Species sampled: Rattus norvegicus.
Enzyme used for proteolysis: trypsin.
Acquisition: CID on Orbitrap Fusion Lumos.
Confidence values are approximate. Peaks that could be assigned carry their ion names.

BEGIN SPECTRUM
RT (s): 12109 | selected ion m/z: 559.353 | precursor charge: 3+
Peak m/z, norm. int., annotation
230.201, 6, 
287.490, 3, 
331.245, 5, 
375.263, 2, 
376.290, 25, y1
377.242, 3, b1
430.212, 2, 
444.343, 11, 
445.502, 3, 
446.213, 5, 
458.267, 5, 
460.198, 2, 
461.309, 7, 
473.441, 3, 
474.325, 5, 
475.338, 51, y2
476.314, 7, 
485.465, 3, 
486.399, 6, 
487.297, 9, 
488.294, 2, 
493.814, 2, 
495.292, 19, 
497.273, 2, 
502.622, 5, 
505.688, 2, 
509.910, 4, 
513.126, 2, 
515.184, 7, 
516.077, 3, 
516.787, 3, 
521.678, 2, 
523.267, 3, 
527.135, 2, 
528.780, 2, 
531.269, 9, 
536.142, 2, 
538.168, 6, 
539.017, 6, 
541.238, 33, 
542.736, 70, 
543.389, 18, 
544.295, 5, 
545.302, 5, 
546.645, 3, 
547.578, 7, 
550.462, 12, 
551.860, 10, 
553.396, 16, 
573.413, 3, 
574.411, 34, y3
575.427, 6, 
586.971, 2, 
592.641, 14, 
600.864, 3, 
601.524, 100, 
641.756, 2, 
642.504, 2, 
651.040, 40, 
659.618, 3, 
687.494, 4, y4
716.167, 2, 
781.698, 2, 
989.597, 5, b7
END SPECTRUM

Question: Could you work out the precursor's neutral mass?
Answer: 1675.037 Da, from (m/z − 1.00728) × 3.

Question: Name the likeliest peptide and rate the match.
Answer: (tmt)-FIGNLNTLVVK(tmt), 0.99

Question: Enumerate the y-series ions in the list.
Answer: y1, y2, y3 and y4.

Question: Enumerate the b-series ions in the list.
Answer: b1 and b7.

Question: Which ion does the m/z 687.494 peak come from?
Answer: The signal at m/z 687.494 is annotated y4: the last 4 residues (LVVK), charge 1+.